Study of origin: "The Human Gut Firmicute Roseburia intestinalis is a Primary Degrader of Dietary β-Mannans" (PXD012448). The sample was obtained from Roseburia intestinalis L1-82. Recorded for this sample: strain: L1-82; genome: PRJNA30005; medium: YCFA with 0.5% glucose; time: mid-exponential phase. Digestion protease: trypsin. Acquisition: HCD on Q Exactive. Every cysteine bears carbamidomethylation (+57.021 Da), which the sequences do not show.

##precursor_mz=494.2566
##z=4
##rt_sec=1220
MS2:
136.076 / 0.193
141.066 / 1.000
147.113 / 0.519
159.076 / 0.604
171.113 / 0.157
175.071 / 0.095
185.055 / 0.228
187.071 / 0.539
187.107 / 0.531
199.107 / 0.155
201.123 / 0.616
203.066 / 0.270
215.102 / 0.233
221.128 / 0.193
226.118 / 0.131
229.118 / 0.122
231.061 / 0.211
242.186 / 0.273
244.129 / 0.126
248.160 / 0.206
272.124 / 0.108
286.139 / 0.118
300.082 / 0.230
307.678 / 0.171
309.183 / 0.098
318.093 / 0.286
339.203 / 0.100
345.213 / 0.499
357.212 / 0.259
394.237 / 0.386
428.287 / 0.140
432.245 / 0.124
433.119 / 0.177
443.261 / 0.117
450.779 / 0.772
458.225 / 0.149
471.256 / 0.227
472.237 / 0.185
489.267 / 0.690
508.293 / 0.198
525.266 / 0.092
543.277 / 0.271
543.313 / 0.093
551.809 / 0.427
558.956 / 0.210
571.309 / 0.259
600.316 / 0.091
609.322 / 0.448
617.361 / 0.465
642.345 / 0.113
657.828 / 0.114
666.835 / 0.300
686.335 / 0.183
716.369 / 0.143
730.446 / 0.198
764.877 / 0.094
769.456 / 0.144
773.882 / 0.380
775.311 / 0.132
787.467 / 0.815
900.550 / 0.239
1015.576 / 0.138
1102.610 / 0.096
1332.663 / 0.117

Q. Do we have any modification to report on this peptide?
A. Modifications to report: none.

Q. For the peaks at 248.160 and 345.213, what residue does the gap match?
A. Subtraction gives 97.053, which matches the residue mass of proline (P) (97.053).

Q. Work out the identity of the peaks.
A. y1 147.11 | a2 159.08 | int(LG) 171.11 | int(DS-CO) 175.07 | int(DS-H2O) 185.06 | b2 187.07 | int(DV-CO) 187.11 | int(PT) 199.11 | int(DL-CO) 201.12 | int(DS) 203.07 | int(DV) 215.10 | int(DL) 229.12 | int(DD) 231.06 | int(LK) 242.19 | int(KD) 244.13 | y2 248.16 | int(DLG) 286.14 | int(DDS-H2O) 300.08 | y6++ 309.18 | int(DDS) 318.09 | y3 345.21 | y7-NH3++ 357.21 | y8++ 394.24 | y4 432.25 | int(DDSD) 433.12 | y9++ 450.78 | int(KDVD) 458.23 | y5-H2O 471.26 | y5-NH3 472.24 | y5 489.27 | y10++ 508.29 | b5-H2O 525.27 | b5 543.28 | y11++ 551.81 | y16+++ 558.96 | y12-H2O++ 600.32 | y12++ 609.32 | y6 617.36 | b6 642.35 | y13-H2O++ 657.83 | y13++ 666.84 | y14++ 716.37 | y7 730.45 | y15-H2O++ 764.88 | y8-H2O 769.46 | y15++ 773.88 | y8 787.47 | y9 900.55 | y10 1015.58 | y11 1102.61 | y13 1332.66

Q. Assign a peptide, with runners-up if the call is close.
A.
1. ADLKDVDDSDLGLKGSPTK (confident)

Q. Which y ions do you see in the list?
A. y1, y2, y3, y4, y5, y6, y7, y8, y9, y10, y11, y12, y13, y14, y15 and y16.

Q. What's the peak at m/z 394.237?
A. m/z: 394.237 | Ion: y8++ | Description: the last 8 residues (GLKGSPTK), charge 2+